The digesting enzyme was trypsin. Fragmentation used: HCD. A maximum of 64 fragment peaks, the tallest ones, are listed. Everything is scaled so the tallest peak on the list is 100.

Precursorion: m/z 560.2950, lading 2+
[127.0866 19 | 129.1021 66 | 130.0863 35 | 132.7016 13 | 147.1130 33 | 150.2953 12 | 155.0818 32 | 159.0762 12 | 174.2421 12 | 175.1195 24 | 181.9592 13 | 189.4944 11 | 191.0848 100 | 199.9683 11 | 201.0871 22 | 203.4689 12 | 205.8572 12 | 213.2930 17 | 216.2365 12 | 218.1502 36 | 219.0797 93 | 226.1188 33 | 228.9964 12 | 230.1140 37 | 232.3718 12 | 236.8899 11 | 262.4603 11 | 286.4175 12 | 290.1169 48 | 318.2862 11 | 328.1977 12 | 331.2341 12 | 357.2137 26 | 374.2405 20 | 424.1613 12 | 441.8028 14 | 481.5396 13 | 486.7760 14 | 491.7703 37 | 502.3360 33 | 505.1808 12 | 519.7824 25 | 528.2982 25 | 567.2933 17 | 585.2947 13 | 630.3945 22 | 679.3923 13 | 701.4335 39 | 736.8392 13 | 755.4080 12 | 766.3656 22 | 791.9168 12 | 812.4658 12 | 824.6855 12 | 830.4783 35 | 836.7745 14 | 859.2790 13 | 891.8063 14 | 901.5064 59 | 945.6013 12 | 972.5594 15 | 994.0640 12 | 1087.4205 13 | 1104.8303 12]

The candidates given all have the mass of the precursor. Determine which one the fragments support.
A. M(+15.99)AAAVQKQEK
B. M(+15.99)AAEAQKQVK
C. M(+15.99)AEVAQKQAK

B, peptide M(+15.99)AAEAQKQVK.

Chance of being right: 0.99
Fragment matches: 129.1021 -> y1-H2O | 130.0863 -> y1-NH3 | 147.1130 -> y1 | 155.0818 -> b2-CH4SO | 191.0848 -> a2 | 201.0871 -> internal AE | 219.0797 -> b2 | 226.1188 -> b3-CH4SO | 290.1169 -> b3 | 328.1977 -> internal AQK | 357.2137 -> y3-NH3 | 374.2405 -> y3 | 486.7760 -> y9^2 | 502.3360 -> y4 | 528.2982 -> p-CH4SO^2 | 630.3945 -> y5 | 701.4335 -> y6 | 812.4658 -> y7-H2O | 830.4783 -> y7 | 901.5064 -> y8 | 972.5594 -> y9